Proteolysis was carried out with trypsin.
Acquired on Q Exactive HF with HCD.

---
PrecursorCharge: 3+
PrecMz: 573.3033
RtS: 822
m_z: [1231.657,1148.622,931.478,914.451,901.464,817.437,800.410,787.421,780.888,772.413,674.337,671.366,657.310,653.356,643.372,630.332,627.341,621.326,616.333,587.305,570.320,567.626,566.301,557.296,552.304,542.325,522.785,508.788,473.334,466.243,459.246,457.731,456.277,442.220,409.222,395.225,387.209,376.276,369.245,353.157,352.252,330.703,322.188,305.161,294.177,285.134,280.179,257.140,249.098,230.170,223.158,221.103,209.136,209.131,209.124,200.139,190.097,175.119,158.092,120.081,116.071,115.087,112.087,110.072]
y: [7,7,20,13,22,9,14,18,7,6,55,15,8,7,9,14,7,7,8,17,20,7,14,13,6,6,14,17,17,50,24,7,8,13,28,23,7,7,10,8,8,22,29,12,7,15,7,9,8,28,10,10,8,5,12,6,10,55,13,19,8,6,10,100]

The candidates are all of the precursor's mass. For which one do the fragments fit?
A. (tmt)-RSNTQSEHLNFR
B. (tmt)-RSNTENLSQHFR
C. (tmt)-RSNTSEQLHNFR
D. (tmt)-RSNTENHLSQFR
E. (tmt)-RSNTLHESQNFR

The peptide is (tmt)-RSNTENLSQHFR (B). A count of matched b and y ions gives 3 for A, 15 for B, 3 for C, 9 for D and 3 for E.

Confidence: very strong
Fragment ions: y1 (175.119); y2 (322.188); y3 (459.246); y4 (587.305); y5 (674.337); y6 (787.421); y7 (901.464); b3 2+ (294.177); b5 (817.437); b5 2+ (409.222); b6 (931.478); b6 2+ (466.243); b7 2+ (522.785); b8 2+ (566.301); b9 2+ (630.332); y1-NH3 (158.092); y2-NH3 (305.161); y3-NH3 (442.220); y5-NH3 (657.310); b2-NH3 (456.277); b3-NH3 (570.320); b4-NH3 (671.366); b5-NH3 (800.410); b6-NH3 (914.451); b6-NH3 2+ (457.731); b8-H2O 2+ (557.296); b9-H2O 2+ (621.326); precursor-NH3 3+ (567.626); int(HF-CO) (257.140); int(HF) (285.134); int(SQH) (353.157); imm H (110.072); imm R-NH3 (112.087); imm F (120.081); whole tag (230.170)